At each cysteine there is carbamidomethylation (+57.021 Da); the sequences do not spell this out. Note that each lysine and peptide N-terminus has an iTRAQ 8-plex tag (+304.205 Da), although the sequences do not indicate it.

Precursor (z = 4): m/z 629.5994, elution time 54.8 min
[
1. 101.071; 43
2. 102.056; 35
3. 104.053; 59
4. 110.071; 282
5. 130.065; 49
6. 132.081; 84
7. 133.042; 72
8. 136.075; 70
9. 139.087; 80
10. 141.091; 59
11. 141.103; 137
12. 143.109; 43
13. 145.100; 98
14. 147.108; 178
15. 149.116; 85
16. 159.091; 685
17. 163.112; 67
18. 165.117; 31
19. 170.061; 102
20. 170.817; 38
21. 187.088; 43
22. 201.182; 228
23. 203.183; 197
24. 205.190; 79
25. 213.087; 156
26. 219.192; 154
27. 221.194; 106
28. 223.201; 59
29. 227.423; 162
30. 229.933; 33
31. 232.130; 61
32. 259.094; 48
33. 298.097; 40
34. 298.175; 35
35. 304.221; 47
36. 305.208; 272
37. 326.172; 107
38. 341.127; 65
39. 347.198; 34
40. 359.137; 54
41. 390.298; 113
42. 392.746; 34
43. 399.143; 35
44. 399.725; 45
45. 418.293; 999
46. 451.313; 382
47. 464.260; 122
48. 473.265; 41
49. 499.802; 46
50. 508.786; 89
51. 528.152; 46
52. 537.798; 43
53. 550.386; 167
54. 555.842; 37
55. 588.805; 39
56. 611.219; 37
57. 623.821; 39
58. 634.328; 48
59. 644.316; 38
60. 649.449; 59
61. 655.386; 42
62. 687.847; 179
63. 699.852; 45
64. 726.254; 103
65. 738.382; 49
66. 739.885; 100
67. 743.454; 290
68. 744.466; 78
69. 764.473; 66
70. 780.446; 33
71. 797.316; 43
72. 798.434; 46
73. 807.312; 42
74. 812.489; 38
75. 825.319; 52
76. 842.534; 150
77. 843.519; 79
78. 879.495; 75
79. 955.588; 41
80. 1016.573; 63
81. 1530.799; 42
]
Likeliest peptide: IPDIVLWPTCHDDVVK
Assignment confidence: confident, 99%
Lower-ranked matches: -
Chemical formula: C101[13C]14H183N27[15N]2O31S
Calculated monoisotopic mass: 2514.3766 Da
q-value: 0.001
Order taken from the database: P2-I4, P8-T9
Peak identities:
110.071  imm. H
133.042  imm. C(cam)
159.091  imm. W
213.087  PD internal
298.097  CH internal
305.208  whole tag
341.127  PTC-H2O internal
359.137  PTC internal
390.298  a1
399.143  TCH internal
418.293  b1
451.313  y1
508.786  y6^2
550.386  y2
588.805  y7^2
611.219  PTCHD internal
649.449  y3
687.847  y9^2
743.454  b4
764.473  y4
842.534  b5
879.495  y5
955.588  b6
1016.573  y6

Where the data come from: Organism: Capra hircus. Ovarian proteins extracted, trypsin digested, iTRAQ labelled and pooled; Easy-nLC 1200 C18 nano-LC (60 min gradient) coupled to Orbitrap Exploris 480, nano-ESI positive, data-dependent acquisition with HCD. Experimental condition: strain: Anhui white goat; material: ovary; itraq mix: prepubertal and pubertal ovaries. Proteins were digested with trypsin.